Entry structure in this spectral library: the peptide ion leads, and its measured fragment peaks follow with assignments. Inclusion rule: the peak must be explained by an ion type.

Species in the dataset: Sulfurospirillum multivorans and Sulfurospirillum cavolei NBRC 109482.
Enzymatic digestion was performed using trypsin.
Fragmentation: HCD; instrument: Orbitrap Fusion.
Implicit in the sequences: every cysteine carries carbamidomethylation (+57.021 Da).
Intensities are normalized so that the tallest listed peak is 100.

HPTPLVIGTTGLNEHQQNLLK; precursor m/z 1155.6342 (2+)
[
110.071 (int. 7) "Imm-H"
129.102 (int. 7) "y_1-H2O"
211.144 (int. 6) "internal PL"
235.119 (int. 100) "b_2"
294.181 (int. 11) "internal TPL-H2O"
310.212 (int. 7) "internal PLV"
312.192 (int. 6) "internal TPL"
318.156 (int. 13) "b_3-H2O"
336.166 (int. 22) "b_3"
411.259 (int. 8) "internal TPLV"
487.324 (int. 10) "y_4"
508.313 (int. 6) "internal PTPLV"
615.382 (int. 9) "y_5"
627.363 (int. 7) "b_6-H2O"
645.372 (int. 7) "b_6"
743.441 (int. 8) "y_6"
758.456 (int. 6) "b_7"
880.500 (int. 11) "y_7"
882.984 (int. 5) "y_16²⁺"
960.491 (int. 5) "b_18-H2O²⁺"
969.493 (int. 10) "b_18²⁺"
988.052 (int. 18) "y_18²⁺"
1017.032 (int. 10) "b_19-H2O²⁺"
1026.039 (int. 13) "b_19²⁺"
1029.571 (int. 31) "y_19-H2O²⁺"
1038.577 (int. 30) "y_19²⁺"
1073.576 (int. 6) "b_20-H2O²⁺"
1074.075 (int. 12) "b_20-NH3²⁺"
1078.098 (int. 5) "y_20-H2O²⁺"
1082.579 (int. 15) "b_20²⁺"
1087.102 (int. 24) "y_20²⁺"
1146.627 (int. 91) "p-H2O²⁺"
1293.693 (int. 10) "y_11"
1394.736 (int. 5) "y_12"
1395.742 (int. 5) "y_12 M+1"
1535.790 (int. 5) "y_14-NH3"
1552.808 (int. 21) "y_14"
1665.894 (int. 12) "y_15"
1975.096 (int. 12) "y_18"
]
Reliability: near certain

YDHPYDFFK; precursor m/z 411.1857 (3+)
[
120.081 (int. 3) "Imm-F"
129.103 (int. 16) "y_1-H2O"
130.087 (int. 13) "y_1-NH3"
136.076 (int. 100) "Imm-Y"
147.113 (int. 17) "y_1"
225.099 (int. 20) "internal DH-CO"
233.129 (int. 9) "internal PY-CO"
235.108 (int. 3) "internal DF-CO"
235.119 (int. 3) "internal HP"
251.103 (int. 1) "a_2"
253.094 (int. 61) "internal DH"
261.124 (int. 4) "internal PY"
263.103 (int. 3) "internal DF"
267.150 (int. 4) "internal FF-CO"
276.171 (int. 2) "y_2-H2O"
279.098 (int. 3) "b_2"
294.182 (int. 15) "y_2"
295.145 (int. 1) "internal FF"
350.147 (int. 1) "internal DHP"
376.151 (int. 27) "internal PYD"
398.147 (int. 4) "b_3-H2O"
408.701 (int. 4) "y_6²⁺"
416.158 (int. 7) "b_3"
426.167 (int. 3) "internal YDF"
441.251 (int. 13) "y_3"
477.231 (int. 2) "y_7²⁺"
485.216 (int. 3) "a_4"
495.201 (int. 1) "b_4-H2O"
513.211 (int. 3) "b_4"
523.220 (int. 11) "internal PYDF"
525.739 (int. 2) "y_8-H2O²⁺"
534.745 (int. 2) "y_8²⁺"
556.278 (int. 9) "y_4"
670.290 (int. 3) "internal PYDFF"
719.343 (int. 9) "y_5"
791.303 (int. 3) "b_6"
798.385 (int. 2) "y_6-H2O"
816.396 (int. 31) "y_6"
]
Reliability: near certain

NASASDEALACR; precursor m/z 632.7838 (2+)
[
131.081 (int. 6) "internal AS-CO"
141.066 (int. 17) "internal AS-H2O"
158.092 (int. 69) "a_2"
159.076 (int. 11) "internal AS"
169.061 (int. 8) "b_2-NH3"
175.119 (int. 13) "y_1"
186.087 (int. 69) "b_2"
255.109 (int. 29) "b_3-H2O"
256.093 (int. 7) "b_3-NH3"
273.119 (int. 12) "b_3"
326.146 (int. 15) "b_4-H2O"
327.130 (int. 4) "b_4-NH3"
335.150 (int. 12) "y_2"
406.187 (int. 33) "y_3"
409.183 (int. 9) "y_7-NH3²⁺"
519.271 (int. 26) "y_4"
531.237 (int. 6) "y_10-H2O²⁺"
590.308 (int. 38) "y_5"
701.341 (int. 4) "y_6-H2O"
719.351 (int. 38) "y_6"
834.378 (int. 38) "y_7"
903.399 (int. 4) "y_8-H2O"
921.410 (int. 91) "y_8"
992.447 (int. 70) "y_9"
1061.470 (int. 9) "y_10-H2O"
1079.479 (int. 100) "y_10"
]
Reliability: near certain

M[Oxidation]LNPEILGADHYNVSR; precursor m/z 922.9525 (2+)
[
175.119 (int. 17) "y_1"
197.129 (int. 14) "b_2-CH4SO"
212.103 (int. 10) "internal NP"
227.103 (int. 14) "internal PE"
233.132 (int. 28) "a_2"
261.127 (int. 100) "b_2"
262.151 (int. 11) "y_2"
311.172 (int. 20) "b_3-CH4SO"
340.187 (int. 17) "internal PEI"
341.146 (int. 11) "internal NPE"
375.170 (int. 69) "b_3"
454.230 (int. 8) "internal LNPE"
475.263 (int. 11) "y_4"
601.266 (int. 17) "b_5"
622.824 (int. 9) "y_11²⁺"
638.327 (int. 11) "y_5"
714.351 (int. 14) "b_6"
735.872 (int. 76) "y_13²⁺"
775.386 (int. 53) "y_6"
792.893 (int. 31) "y_14²⁺"
890.412 (int. 19) "y_7"
890.953 (int. 25) "p-CH4SO²⁺"
914.443 (int. 8) "p-NH3²⁺"
961.450 (int. 14) "y_8"
1018.472 (int. 97) "y_9"
1131.556 (int. 79) "y_10"
1244.640 (int. 31) "y_11"
1470.735 (int. 83) "y_13"
1584.778 (int. 9) "y_14"
]
Reliability: near certain